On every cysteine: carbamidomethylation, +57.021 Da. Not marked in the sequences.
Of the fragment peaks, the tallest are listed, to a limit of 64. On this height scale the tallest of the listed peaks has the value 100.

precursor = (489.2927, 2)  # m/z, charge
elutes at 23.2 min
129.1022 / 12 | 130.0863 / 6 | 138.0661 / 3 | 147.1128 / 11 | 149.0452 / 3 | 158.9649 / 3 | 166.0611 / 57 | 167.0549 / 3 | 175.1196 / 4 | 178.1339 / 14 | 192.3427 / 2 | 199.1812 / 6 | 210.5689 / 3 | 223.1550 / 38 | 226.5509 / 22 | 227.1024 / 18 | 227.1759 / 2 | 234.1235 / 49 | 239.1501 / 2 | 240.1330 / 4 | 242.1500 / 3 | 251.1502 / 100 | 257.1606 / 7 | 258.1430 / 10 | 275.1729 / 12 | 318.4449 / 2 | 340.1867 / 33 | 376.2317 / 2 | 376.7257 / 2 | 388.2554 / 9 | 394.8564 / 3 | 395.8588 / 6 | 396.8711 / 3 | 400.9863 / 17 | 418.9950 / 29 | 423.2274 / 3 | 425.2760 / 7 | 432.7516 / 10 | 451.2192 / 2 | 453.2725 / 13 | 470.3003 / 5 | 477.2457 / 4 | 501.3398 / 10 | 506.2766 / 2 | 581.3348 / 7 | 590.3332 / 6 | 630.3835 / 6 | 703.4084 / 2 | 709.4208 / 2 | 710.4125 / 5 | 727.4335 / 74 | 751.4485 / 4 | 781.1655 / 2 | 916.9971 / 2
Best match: LHPELLQK
Confidence: 99%
Mods: none
Molecular formula: C45H76N12O12
Precursor error: +0.3 ppm
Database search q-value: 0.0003
Stretches of unproven order: none
Peak annotations: b2 (251.1502); y6 (727.4335); a2 (223.1550); int PEL (340.1867); int PE (227.1024); int PELL (453.2725); y2 (275.1729); y1-H2O (129.1022); y1 (147.1128); y4 (501.3398); y2-NH3 (258.1430); y7++ (432.7516); y3 (388.2554); y2-H2O (257.1606); int LL-CO (199.1812); y1-NH3 (130.0863); b5 (590.3332); y5 (630.3835); y6-NH3 (710.4125); b4 (477.2457); int LQ (242.1500); y6-H2O (709.4208); b6 (703.4084); int LL (227.1759)

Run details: Biological source: Fomitopsis pinicola. The digesting enzyme was trypsin. The peptides were measured on Orbitrap Exploris 480.